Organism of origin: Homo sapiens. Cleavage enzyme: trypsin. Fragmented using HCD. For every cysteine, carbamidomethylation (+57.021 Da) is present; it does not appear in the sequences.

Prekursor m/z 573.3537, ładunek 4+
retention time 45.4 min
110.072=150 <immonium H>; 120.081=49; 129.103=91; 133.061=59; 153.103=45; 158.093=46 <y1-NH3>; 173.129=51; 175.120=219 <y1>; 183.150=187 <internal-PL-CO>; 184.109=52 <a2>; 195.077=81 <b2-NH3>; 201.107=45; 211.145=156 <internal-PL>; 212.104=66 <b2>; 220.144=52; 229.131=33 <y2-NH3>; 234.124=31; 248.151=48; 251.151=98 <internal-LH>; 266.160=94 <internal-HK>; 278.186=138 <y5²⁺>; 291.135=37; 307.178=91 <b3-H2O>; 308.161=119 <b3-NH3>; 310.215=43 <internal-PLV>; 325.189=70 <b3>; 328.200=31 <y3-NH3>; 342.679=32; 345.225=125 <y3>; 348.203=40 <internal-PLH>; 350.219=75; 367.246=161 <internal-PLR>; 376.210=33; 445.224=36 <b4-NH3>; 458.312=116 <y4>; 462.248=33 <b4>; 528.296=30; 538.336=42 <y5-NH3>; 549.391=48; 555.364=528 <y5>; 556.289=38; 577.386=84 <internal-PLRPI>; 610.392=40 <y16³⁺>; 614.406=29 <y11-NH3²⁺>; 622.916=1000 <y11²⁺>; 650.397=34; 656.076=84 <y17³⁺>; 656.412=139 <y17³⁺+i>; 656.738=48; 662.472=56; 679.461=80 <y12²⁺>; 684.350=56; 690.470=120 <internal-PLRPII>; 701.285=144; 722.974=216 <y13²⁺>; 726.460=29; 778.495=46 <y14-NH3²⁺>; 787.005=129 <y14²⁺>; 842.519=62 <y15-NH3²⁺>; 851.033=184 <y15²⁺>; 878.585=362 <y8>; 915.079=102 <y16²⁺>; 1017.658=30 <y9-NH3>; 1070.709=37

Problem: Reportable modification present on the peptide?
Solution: Modifications to report: none.

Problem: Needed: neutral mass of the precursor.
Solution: It is 2289.386 Da, since (m/z − 1.00728) × 4 gives that value.

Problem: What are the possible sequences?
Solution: NPLHKQQSLPLRPIIPLVAR
Certainty: 0.99
Close rivals: -

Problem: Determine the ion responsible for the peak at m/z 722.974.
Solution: Identity of m/z 722.974: y13²⁺ - the last 13 residues (SLPLRPIIPLVAR), charge 2+.

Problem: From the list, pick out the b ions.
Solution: b2, b3 and b4.